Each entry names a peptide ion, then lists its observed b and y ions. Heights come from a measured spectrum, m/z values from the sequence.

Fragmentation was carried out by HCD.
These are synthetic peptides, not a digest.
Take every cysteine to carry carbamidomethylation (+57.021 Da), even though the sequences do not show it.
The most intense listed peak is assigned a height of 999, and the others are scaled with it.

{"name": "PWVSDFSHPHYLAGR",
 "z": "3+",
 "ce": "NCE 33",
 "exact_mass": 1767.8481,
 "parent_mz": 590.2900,
 "mz": [175.119, 232.140, 284.139, 303.178, 358.696, 407.222, 416.262, 579.325, 592.802, 650.315, 693.831, 716.384, 743.365, 813.437, 836.405, 950.495, 1037.528, 1386.655],
 "intensity": [350, 106, 402, 82, 93, 109, 102, 149, 108, 94, 330, 94, 350, 999, 172, 106, 80, 98],
 "ion": ["y1", "y2", "b2", "y3", "y6++", "y7++", "y4", "y5", "y10++", "y11++", "y12++", "y6", "y13++", "y7", "y14++", "y8", "y9", "y12"]}

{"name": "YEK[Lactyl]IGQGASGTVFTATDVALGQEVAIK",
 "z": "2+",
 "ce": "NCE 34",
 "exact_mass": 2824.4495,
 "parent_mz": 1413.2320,
 "mz": [147.113, 260.197, 293.113, 331.234, 430.302, 493.229, 559.345, 606.313, 663.335, 744.425, 857.509, 919.452, 928.546, 1027.615, 1142.642, 1243.689, 1314.726, 1415.774, 1562.842, 1661.911, 1762.958],
 "intensity": [84, 70, 91, 174, 83, 999, 64, 100, 47, 418, 226, 62, 225, 155, 48, 166, 121, 138, 241, 69, 44],
 "ion": ["y1", "y2", "b2", "y3", "y4", "b3", "y5", "b4", "b5", "y7", "y8", "b8", "y9", "y10", "y11", "y12", "y13", "y14", "y15", "y16", "y17"]}

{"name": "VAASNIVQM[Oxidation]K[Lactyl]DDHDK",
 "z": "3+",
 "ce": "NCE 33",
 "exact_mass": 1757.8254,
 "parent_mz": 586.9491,
 "mz": [147.113, 171.113, 200.103, 242.150, 262.140, 315.130, 329.182, 399.199, 443.225, 488.706, 514.226, 552.735, 556.309, 602.269, 629.253, 658.811, 715.833, 749.354, 759.349, 794.867, 829.369, 830.386, 976.404, 1104.463, 1203.531, 1316.615],
 "intensity": [322, 999, 66, 172, 136, 22, 56, 256, 71, 21, 200, 103, 103, 241, 260, 104, 130, 22, 183, 219, 367, 279, 430, 535, 763, 65],
 "ion": ["y1", "b2", "y3++", "b3", "y2", "y5++", "b4", "y3", "b5", "y7++", "y4", "y8++", "b6", "y9++", "y5", "y10++", "y11++", "b13++", "y12++", "y13++", "y6", "y14++", "y7", "y8", "y9", "y10"]}

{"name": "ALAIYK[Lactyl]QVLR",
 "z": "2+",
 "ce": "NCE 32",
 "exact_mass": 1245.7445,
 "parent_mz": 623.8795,
 "mz": [175.119, 185.128, 256.166, 288.203, 369.250, 387.271, 439.758, 480.282, 496.300, 515.330, 531.819, 532.313, 715.446, 732.429, 860.488, 878.509, 959.556, 991.594, 1062.631, 1072.640, 1175.715],
 "intensity": [231, 848, 758, 81, 86, 49, 172, 2, 70, 261, 18, 10, 362, 3, 9, 999, 4, 388, 510, 9, 2],
 "ion": ["y1", "b2", "b3", "y2", "b4", "y3", "y6++", "b8++", "y7++", "y4", "y8++", "b5", "y5", "b6", "b7", "y6", "b8", "y7", "y8", "b9", "y9"]}

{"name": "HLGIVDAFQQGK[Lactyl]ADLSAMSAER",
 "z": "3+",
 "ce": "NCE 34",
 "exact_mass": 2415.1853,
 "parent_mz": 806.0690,
 "mz": [175.119, 251.150, 304.162, 308.172, 353.698, 375.199, 421.256, 462.231, 520.324, 583.801, 593.271, 635.351, 664.308, 706.388, 751.340, 853.457, 864.424, 979.451, 981.515, 998.476, 1050.488, 1109.574, 1166.595, 1250.604, 1307.626, 1366.711, 1435.685],
 "intensity": [431, 188, 61, 56, 38, 87, 145, 234, 172, 40, 281, 272, 341, 559, 734, 370, 535, 750, 153, 51, 999, 204, 321, 211, 456, 42, 94],
 "ion": ["y1", "b2", "y2", "b3", "b7++", "y3", "b4", "y4", "b5", "b11++", "y5", "b6", "y6", "b7", "y7", "b8", "y8", "y9", "b9", "y18++", "y10", "b10", "b11", "y11", "y12", "b12", "y13"]}

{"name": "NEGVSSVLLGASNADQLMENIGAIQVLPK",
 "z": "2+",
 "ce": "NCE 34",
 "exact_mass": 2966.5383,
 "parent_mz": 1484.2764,
 "mz": [147.113, 244.093, 244.166, 301.114, 357.250, 400.183, 456.318, 487.215, 574.247, 584.377, 673.315, 697.461, 768.498, 786.399, 825.519, 899.483, 938.603, 956.505, 1027.542, 1052.646, 1181.689, 1299.654, 1312.729, 1425.813, 1553.872, 1668.899, 1739.936, 1853.979, 1941.011],
 "intensity": [167, 633, 999, 654, 460, 365, 188, 186, 117, 360, 115, 226, 110, 161, 620, 61, 130, 91, 29, 261, 205, 30, 204, 106, 89, 98, 60, 39, 83],
 "ion": ["y1", "b2", "y2", "b3", "y3", "b4", "y4", "b5", "b6", "y5", "b7", "y6", "y7", "b8", "y8", "b9", "y9", "b10", "b11", "y10", "y11", "b14", "y12", "y13", "y14", "y15", "y16", "y17", "y18"]}

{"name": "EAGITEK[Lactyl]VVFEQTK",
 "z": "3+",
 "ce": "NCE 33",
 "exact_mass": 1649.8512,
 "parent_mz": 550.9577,
 "mz": [147.113, 201.087, 248.160, 258.108, 326.669, 371.193, 376.219, 401.203, 472.240, 505.262, 601.283, 652.330, 751.398, 801.399, 850.467, 900.467, 1050.583, 1179.626],
 "intensity": [314, 59, 176, 147, 47, 102, 143, 58, 60, 354, 55, 999, 976, 126, 398, 49, 84, 30],
 "ion": ["y1", "b2", "y2", "b3", "y5++", "b4", "y3", "b7++", "b5", "y4", "b6", "y5", "y6", "b7", "y7", "b8", "y8", "y9"]}

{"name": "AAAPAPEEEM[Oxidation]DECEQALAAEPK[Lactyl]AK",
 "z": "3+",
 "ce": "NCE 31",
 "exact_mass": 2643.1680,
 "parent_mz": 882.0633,
 "mz": [143.081, 147.113, 214.119, 218.150, 311.171, 382.208, 418.266, 450.263, 479.261, 515.319, 608.304, 644.361, 715.398, 737.346, 786.436, 866.389, 899.520, 970.557, 1098.615, 1131.991, 1257.494],
 "intensity": [178, 150, 114, 127, 256, 568, 39, 13, 39, 999, 118, 468, 375, 234, 771, 79, 493, 167, 68, 12, 51],
 "ion": ["b2", "y1", "b3", "y2", "b4", "b5", "y3", "y8++", "b6", "y4", "b7", "y5", "y6", "b8", "y7", "b9", "y8", "y9", "y10", "y19++", "b12"]}